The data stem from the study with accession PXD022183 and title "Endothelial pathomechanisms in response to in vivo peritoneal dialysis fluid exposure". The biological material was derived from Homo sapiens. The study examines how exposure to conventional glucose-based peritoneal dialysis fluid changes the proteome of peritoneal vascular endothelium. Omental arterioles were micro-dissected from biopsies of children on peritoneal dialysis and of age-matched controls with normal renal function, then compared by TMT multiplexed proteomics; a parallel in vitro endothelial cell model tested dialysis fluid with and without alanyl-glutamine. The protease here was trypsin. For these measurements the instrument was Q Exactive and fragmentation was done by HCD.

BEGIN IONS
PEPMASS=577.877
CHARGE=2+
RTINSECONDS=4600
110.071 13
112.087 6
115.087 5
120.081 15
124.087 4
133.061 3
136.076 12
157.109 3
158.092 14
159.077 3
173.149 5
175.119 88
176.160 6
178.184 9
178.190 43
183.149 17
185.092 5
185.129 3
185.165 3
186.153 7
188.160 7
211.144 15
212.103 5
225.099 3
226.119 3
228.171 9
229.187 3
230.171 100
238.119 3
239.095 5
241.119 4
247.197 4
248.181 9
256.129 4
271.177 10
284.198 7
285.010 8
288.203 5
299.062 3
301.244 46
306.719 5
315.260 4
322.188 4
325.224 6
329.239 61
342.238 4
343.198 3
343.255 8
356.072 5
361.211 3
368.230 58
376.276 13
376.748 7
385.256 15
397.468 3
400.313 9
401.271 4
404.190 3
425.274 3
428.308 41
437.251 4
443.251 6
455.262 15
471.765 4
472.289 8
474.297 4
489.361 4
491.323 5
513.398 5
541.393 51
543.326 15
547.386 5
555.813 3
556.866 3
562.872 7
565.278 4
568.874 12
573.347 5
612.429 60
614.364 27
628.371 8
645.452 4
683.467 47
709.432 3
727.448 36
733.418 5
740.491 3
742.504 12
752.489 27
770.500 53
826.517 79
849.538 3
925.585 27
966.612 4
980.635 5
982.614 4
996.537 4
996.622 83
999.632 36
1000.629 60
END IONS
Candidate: [TMT6plex]-VVLAASPLR
Match probability: 99%
Explained intensity: 64%
Backbone bonds with an ion: 8 of 8
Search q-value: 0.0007
Taxon: Homo sapiens
Precursor neutral mass: 1153.739 Da
Residues whose order the peaks leave open: none
Matched peaks: 175.119: y1; 288.203: y2; 385.256: y3; 472.289: y4; 543.326: y5; 614.364: y6; 727.448: y7; 826.517: y8; 329.239: b1; 428.308: b2; 541.393: b3; 612.429: b4; 683.467: b5; 770.500: b6; 980.635: b8; 157.109: y1-H2O; 158.092: y1-NH3; 271.177: y2-NH3; 368.230: y3-NH3; 455.262: y4-NH3; 709.432: y7-H2O; 752.489: b6-H2O; 849.538: b7-H2O; 301.244: a1; 400.313: a2; 513.398: a3; 742.504: a6; 568.874: precursor-H2O²⁺; 159.077: int(AS); 183.149: int(PL-CO); 185.092: int(SP); 185.129: int(LA); 211.144: int(PL); 238.119: int(ASP-H2O); 256.129: int(ASP); 284.198: int(VLA); 343.198: int(LAAS); 112.087: immonium R-NH3; 230.171: whole tag